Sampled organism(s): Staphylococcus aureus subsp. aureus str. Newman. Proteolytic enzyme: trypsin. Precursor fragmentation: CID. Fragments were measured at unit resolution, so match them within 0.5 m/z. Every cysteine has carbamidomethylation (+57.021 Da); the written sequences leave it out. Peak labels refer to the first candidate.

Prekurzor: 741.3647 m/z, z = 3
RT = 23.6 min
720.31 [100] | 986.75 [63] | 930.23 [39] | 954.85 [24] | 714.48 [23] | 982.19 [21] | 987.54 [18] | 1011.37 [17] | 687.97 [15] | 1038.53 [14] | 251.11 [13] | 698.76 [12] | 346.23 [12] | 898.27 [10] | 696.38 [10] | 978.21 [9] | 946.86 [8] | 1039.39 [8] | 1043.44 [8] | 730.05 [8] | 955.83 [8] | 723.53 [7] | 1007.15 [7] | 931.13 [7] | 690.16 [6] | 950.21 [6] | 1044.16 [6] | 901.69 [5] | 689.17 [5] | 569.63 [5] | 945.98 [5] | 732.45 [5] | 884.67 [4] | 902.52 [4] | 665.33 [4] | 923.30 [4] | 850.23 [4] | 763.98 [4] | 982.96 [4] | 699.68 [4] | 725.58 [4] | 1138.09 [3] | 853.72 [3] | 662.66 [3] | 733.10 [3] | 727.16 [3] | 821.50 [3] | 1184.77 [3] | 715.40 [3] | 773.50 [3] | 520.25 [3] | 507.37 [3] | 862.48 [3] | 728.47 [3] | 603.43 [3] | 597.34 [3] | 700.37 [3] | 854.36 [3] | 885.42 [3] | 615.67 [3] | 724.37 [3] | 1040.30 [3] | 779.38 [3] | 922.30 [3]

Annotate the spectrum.
b2 251.11; b3-H2O 346.23; b6 696.38; b12 2+ 725.58; y12 2+ 763.98; y6 773.50; y15 2+ 930.23; b16 2+ 982.19; y16 2+ 986.75; y8 or b17 2+ 1038.53; y17 2+ 1043.44

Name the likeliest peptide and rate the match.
{"HLLGQM(ox)M(ox)NQVHQQQQELK": 0.99}